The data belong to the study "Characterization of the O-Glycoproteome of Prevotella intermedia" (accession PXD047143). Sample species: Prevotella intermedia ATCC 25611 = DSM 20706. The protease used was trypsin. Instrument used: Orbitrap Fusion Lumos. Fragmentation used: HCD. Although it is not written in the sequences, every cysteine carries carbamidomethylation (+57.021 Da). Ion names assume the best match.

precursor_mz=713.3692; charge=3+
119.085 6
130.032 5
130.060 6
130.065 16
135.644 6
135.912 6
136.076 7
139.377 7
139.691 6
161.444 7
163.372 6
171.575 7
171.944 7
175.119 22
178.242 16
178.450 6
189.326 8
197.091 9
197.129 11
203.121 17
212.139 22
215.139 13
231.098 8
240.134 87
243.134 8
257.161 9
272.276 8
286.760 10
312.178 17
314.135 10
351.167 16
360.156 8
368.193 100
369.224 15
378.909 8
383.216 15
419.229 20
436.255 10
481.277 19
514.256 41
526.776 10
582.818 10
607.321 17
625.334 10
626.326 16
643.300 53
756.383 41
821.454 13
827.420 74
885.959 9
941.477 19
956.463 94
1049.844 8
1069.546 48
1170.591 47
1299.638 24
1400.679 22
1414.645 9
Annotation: y1 = 175.119, y2 = 312.178, y3 = 383.216, y4 = 514.256, y5 = 643.300, y6 = 756.383, y7 = 827.420, y8 = 956.463, y10 = 1170.591, y11 = 1299.638, y12 = 1400.679, y16++ = 885.959, b2 = 240.134, b3 = 368.193, b4 = 481.277, b6 = 625.334, b10 = 1069.546, y17-NH3++ = 941.477, b3-NH3 = 351.167, b6-H2O = 607.321, b8-H2O = 821.454, a2 = 212.139, internal LT-H2O = 197.129, internal LT = 215.139, internal TE = 231.098, internal LE = 243.134
Putative peptide: (+26)-VNQIGSLTETLEAIEMAHR (confidence 0.85); none of these (confidence 0.15)
Theoretical neutral mass: 2137.0838 Da | Protein: Enolase (eno, A0A2A6EF08)